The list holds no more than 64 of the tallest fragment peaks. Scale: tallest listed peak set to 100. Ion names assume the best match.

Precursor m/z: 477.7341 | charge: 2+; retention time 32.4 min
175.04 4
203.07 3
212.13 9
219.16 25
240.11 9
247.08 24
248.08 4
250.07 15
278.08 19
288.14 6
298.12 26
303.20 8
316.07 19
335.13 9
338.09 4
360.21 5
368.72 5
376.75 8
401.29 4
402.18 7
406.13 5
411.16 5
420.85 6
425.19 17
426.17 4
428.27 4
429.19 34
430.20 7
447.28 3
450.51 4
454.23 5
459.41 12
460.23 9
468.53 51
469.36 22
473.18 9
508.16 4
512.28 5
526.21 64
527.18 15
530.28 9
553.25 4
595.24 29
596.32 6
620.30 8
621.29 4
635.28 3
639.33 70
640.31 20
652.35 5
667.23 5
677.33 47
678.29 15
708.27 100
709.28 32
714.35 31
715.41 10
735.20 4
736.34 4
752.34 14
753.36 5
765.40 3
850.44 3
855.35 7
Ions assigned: 708.27 y6 | 468.53 p-H2O^2+ | 677.33 b6 | 429.19 b4-H2O | 709.28 y6 isotope | 595.24 y5 | 298.12 y5^2+ | 219.16 a2 | 247.08 b2 | 278.08 y2 | 678.29 b6 isotope | 855.35 y7 | 430.20 b4-H2O isotope | 596.32 y5 isotope | 360.21 b3 | 508.16 y4 | 428.27 y7^2+ | 447.28 b4
Top candidate: VFISDDMK
Reliability: 99%
PTMs: none
Molecular formula: C42H67N9O14S
Theoretical neutral mass: 953.4528 Da
Intensity explained: 47%
Bonds covered: 5 of 7
Taxon: Chlamydomonas reinhardtii
Residues whose order the peaks leave open: M7-K8

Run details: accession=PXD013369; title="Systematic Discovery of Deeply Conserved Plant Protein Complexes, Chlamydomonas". Sample origin: Chlamydomonas reinhardtii. Protease: trypsin. The peptide ions were fragmented by CID. Fragment masses are of low resolution, good to about 0.5 m/z.